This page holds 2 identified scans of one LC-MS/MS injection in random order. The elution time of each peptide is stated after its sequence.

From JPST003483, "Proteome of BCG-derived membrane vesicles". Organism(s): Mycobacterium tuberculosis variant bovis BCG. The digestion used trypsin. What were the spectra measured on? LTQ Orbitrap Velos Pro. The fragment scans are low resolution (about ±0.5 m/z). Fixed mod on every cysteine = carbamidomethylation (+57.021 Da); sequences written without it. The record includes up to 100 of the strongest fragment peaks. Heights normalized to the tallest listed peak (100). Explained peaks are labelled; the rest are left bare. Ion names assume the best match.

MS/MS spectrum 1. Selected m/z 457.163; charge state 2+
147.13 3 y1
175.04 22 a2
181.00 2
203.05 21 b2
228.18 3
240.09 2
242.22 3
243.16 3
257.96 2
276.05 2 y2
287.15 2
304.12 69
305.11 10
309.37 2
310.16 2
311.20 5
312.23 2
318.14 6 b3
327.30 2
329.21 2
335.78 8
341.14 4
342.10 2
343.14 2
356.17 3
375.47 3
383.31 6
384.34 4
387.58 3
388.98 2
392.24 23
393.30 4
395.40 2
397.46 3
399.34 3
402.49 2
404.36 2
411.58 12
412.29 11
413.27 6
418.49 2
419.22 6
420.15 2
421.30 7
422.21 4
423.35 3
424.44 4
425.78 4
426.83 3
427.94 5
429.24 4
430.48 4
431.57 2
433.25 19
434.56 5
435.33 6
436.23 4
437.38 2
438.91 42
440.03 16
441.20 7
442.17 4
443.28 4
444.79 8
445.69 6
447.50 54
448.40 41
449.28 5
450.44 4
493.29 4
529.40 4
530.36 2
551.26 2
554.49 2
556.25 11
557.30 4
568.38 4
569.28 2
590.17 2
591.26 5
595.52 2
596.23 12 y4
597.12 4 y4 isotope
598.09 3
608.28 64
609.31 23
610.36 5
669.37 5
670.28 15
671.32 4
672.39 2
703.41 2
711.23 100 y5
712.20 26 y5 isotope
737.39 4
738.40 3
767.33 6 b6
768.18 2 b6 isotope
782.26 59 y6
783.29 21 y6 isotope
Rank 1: MADCCEK
Confidence in the match: 0.99
Retention time: 15.1 min

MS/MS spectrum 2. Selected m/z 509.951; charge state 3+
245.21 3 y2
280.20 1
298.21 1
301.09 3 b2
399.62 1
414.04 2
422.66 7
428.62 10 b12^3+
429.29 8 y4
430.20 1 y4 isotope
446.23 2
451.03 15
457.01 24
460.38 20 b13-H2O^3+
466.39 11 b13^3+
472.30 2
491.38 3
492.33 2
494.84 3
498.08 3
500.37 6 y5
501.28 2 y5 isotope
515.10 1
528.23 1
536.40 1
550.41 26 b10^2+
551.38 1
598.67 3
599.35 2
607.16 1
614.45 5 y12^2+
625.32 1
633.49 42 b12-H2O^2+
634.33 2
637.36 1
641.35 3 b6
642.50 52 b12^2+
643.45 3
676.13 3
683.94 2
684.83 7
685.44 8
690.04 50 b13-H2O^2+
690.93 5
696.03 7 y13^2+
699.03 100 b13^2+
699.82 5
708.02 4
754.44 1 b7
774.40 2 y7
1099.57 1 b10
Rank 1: HYIGGLLHHAPSLL
Confidence in the match: 0.99
Retention time: 30.6 min